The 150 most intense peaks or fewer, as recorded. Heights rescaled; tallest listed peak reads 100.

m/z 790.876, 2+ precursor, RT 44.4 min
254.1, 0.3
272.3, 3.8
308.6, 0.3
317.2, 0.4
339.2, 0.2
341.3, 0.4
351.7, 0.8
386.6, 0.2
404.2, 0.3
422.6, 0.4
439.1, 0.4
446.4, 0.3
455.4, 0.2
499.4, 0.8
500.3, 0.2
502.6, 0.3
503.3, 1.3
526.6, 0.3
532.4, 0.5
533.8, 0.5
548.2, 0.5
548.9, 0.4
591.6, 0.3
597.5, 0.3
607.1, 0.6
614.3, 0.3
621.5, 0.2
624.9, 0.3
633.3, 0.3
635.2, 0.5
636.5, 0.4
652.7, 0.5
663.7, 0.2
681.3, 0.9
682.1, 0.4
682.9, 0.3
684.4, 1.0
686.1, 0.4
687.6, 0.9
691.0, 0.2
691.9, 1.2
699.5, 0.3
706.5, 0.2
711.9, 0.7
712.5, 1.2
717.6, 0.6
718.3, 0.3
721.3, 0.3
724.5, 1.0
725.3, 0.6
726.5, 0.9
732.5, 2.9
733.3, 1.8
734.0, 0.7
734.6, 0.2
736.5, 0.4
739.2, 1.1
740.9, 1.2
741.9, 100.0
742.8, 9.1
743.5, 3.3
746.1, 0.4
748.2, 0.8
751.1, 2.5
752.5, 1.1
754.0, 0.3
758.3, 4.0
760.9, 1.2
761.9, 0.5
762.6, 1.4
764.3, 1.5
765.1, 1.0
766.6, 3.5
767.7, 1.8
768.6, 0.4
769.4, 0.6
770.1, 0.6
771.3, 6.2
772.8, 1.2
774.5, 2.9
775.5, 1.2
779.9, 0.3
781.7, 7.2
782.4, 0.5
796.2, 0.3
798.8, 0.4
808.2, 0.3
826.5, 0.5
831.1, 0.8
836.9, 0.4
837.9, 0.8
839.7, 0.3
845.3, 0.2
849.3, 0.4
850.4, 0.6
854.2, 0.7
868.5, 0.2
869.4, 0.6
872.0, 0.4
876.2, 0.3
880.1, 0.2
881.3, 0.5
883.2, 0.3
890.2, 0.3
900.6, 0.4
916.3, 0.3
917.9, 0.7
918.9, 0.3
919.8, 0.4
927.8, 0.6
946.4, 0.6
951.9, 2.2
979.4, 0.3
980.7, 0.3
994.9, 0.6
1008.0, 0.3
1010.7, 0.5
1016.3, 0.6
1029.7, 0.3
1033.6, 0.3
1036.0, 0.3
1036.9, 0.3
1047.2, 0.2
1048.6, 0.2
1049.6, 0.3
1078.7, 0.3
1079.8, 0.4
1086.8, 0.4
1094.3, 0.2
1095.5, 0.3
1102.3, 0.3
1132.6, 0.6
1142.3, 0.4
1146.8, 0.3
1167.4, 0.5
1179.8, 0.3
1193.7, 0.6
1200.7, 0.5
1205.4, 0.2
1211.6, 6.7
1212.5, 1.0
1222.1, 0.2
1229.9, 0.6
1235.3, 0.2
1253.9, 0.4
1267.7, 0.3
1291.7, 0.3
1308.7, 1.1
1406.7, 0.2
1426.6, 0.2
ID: (tmt)-SSQSLHC(cam)LS(ph)PR (98%)
Monoisotopic mass: 1579.7381 Da
Intensity explained: 51%
Bond coverage: 2 of 10
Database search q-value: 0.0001
Measured neutral mass: 1579.737 Da
Marked peaks: 272.3 = y2, 732.5 = b5, 1211.6 = b9-H3PO4, 741.9 = prec-H3PO4^2+, 1212.5 = b9-H3PO4 M+1

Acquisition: Sample species: Mus musculus. Recorded for this sample: material: striatum; treatment: L-DOPA; extract: phosphopeptide enrichment (Fe-NTA). The peptides come from proteins digested with trypsin. The measurements used Orbitrap Fusion as the mass spectrometer and CID for fragmentation. Fragment masses are of low resolution, good to about 0.5 m/z.